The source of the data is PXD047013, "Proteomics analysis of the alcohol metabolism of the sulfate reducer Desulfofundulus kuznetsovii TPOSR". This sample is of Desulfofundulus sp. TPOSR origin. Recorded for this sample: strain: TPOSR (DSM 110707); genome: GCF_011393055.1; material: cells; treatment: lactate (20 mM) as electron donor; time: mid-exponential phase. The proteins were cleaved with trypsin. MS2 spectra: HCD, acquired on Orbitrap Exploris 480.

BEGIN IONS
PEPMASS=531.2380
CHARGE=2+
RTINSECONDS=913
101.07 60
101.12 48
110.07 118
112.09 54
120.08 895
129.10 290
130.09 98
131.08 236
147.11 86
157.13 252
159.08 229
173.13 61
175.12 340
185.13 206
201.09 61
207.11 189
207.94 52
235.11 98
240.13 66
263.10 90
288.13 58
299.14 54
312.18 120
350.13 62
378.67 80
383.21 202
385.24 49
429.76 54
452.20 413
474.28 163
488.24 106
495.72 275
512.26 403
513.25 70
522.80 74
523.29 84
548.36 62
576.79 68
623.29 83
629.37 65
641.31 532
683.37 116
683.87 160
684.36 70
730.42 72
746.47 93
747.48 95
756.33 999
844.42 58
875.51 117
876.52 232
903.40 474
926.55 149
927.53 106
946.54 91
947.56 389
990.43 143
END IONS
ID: ASFDEEAHR (confidence 99%)
Molecular formula: C44H64N14O17; Calculated monoisotopic mass: 1060.4574 Da; Error: +3.8 ppm; Share of listed intensity explained: 62%; Bonds covered: 8 of 8; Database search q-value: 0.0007; Protein match: Nicotinamidase/pyrazinamidase (SAMN02745219_00961, A0A1M6DL03); Location: 154-162; Measured neutral mass: 1060.461 Da; Order taken from the database: none
Fragment matches:
ion	m/z
y6	756.33
imm. F	120.08
y5	641.31
y7	903.40
y7++	452.20
y4	512.26
y1	175.12
y8++	495.72
a2	131.08
b2	159.08
y3	383.21
internal SF-CO	207.11
y8	990.43
y2	312.18
imm. H	110.07
internal SF	235.11
internal FD	263.10
y5-H2O	623.29
y6++	378.67
internal SFD	350.13
internal EA	201.09
b3-H2O	288.13
imm. R-NH3	112.09